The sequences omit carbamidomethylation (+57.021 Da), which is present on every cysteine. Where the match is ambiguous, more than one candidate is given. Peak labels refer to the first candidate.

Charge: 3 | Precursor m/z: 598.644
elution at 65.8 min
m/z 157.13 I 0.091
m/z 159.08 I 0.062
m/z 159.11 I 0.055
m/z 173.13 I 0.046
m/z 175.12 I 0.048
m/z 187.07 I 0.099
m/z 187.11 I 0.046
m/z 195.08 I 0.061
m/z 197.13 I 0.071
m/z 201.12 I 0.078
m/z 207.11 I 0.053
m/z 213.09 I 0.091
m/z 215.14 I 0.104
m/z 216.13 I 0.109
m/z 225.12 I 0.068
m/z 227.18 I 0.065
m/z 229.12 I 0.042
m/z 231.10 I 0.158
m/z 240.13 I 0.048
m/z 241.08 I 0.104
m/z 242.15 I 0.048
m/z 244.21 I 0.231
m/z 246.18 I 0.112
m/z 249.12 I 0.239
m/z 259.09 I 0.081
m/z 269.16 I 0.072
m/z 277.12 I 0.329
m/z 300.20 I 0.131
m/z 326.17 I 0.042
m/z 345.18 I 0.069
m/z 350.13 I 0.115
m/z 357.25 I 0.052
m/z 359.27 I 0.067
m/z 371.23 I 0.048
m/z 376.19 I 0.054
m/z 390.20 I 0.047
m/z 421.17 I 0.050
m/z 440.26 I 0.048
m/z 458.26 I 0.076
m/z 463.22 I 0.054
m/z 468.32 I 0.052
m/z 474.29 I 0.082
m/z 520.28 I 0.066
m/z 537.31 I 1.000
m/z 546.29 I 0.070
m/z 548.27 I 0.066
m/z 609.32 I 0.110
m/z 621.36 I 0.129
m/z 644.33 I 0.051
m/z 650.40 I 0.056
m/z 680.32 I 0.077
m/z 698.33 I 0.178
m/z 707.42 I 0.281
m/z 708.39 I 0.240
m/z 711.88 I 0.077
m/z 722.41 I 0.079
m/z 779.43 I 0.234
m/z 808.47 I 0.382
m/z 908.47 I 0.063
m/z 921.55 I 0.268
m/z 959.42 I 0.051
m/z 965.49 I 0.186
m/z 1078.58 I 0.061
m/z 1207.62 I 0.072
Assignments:
246.18  y2+
359.27  y3+
474.29  y4+
621.36  y5+
708.39  y6+
779.43  y7+
908.47  y8+
965.49  y9+
1078.58  y10+
1207.62  y11+
711.88  y13++
259.09  b2+
241.08  b2-H2O+
698.33  b6-H2O+
231.10  a2+
345.18  internal-SKE
350.13  internal-SFD
371.23  internal-KEI
376.19  internal-FDI
421.17  internal-ASFD
458.26  internal-EISK
463.22  internal-SFDI
ID: EEISKEIGEASFDIVK [99%]
Explained intensity: 31% | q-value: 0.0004 | Species: Entamoeba histolytica | Measured neutral mass: 1792.910 Da | Order taken from the database: S4-K5, V15-K16

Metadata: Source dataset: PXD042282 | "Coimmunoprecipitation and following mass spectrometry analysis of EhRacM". Sample from Entamoeba histolytica HM-1:IMSS. Experimental condition: strain: HM-1:IMSS; material: trophozoites; genotype: empty vector (pEhEx-HA mock); treatment: DSP crosslinking; medium: BIS medium; extract: anti-HA co-immunoprecipitation eluate. Cleaved with trypsin. MS/MS acquired on Orbitrap Fusion Lumos.